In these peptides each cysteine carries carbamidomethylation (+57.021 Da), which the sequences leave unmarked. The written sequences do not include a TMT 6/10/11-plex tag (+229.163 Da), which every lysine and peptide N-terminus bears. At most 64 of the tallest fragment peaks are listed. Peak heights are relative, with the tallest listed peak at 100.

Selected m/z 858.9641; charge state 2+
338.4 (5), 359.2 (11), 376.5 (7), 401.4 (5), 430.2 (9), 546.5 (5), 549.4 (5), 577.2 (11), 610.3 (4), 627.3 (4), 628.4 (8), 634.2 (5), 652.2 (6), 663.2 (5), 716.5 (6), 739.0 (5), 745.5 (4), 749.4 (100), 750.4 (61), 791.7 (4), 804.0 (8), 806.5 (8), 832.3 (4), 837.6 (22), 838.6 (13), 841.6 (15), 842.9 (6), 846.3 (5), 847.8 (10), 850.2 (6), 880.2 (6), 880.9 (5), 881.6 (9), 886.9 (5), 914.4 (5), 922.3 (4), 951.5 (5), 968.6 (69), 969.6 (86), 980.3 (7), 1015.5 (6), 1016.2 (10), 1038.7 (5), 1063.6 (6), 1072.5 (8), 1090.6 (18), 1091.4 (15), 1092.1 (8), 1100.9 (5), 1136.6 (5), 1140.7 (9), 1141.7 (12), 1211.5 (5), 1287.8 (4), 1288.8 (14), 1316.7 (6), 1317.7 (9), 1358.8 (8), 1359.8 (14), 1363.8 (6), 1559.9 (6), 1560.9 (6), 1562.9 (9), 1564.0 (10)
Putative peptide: EAFGDMPLPEILR, probability 0.99
PTMs: only the fixed ones; Calculated mass: 1715.9119 Da; Error: +1.0 ppm; Share of listed intensity explained: 51%; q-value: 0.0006; Protein match: rRNA metabolism protein (PAPYR_4666, A0ABQ8UPC4); Order not shown by the fragments: G4-D5, P7-L8, P9-E10, I11-R13
Identified fragments: b1 = 359.2 | y3 = 401.4 | b2 = 430.2 | a3 = 549.4 | b3 = 577.2 | y5-17 = 610.3 | y5 = 627.3 | b5 = 749.4 | b5 iso1 = 750.4 | y7 = 837.6 | y7 iso1 = 838.6 | precursor-18^2 = 850.2 | y8-17 = 951.5 | y8 = 968.6 | b8-18 = 1072.5 | b8 = 1090.6 | b8 iso1 = 1091.4 | y10 = 1140.7 | y11 = 1287.8 | b10 = 1316.7 | y12 = 1358.8

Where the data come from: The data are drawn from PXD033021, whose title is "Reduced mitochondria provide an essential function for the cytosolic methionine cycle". This one is from Paratrimastix pyriformis. The sample: material: cells; tmt channels: differential centrifugation subcellular fractions (LOPIT). Enzyme used for proteolysis: trypsin. Instrument: Orbitrap Fusion (fragmentation by CID). Fragment tolerance: 0.5 m/z.